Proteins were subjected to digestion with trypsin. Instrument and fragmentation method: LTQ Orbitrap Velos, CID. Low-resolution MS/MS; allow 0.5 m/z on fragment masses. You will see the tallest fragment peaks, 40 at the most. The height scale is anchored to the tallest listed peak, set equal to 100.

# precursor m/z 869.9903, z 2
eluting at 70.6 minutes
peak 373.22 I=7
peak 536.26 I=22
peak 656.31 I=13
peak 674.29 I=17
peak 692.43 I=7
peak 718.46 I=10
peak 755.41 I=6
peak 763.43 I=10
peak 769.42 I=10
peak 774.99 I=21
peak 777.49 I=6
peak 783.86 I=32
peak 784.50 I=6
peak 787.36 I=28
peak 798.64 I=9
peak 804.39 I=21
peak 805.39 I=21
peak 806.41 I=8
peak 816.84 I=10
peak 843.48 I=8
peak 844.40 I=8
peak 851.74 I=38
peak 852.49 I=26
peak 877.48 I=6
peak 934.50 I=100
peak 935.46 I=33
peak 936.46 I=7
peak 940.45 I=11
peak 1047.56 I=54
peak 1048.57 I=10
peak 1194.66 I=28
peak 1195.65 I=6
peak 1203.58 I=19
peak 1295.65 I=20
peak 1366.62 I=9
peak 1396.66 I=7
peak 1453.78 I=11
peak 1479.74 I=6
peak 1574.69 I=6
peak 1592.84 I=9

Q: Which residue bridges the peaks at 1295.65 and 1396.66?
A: Spacing 101.01 -> threonine (T), residue mass 101.05.

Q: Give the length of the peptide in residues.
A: It has 16 residues.

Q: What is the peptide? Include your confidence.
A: TAIGTTFLGNNIYLLK
Estimated confidence: 99%

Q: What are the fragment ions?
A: [(373.22, "y(3)+"), (536.26, "y(4)+"), (763.43, "y(6)+"), (877.48, "y(7)+"), (934.50, "y(8)+"), (1047.56, "y(9)+"), (1194.66, "y(10)+"), (1295.65, "y(11)+"), (1396.66, "y(12)+"), (1453.78, "y(13)+"), (783.86, "y(14)++"), (692.43, "b(7)+"), (805.39, "b(8)+"), (1203.58, "b(12)+"), (1366.62, "b(13)+"), (1479.74, "b(14)+"), (1592.84, "b(15)+"), (718.46, "y(13)-H2O++"), (774.99, "y(14)-H2O++"), (674.29, "b(7)-H2O+"), (787.36, "b(8)-H2O+"), (1574.69, "b(15)-H2O+"), (777.49, "a(8)+"), (806.41, "b(8)+ isotope"), (935.46, "y(8)+ isotope"), (1048.57, "y(9)+ isotope"), (1195.65, "y(10)+ isotope")]

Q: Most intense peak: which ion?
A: The ion y(8)+ accounts for m/z 934.50: the last 8 residues (GNNIYLLK), charge 1+.

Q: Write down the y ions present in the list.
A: y3, y4, y6, y7, y8, y9, y10, y11, y12, y13 and y14.

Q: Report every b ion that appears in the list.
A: b7, b8, b12, b13, b14 and b15.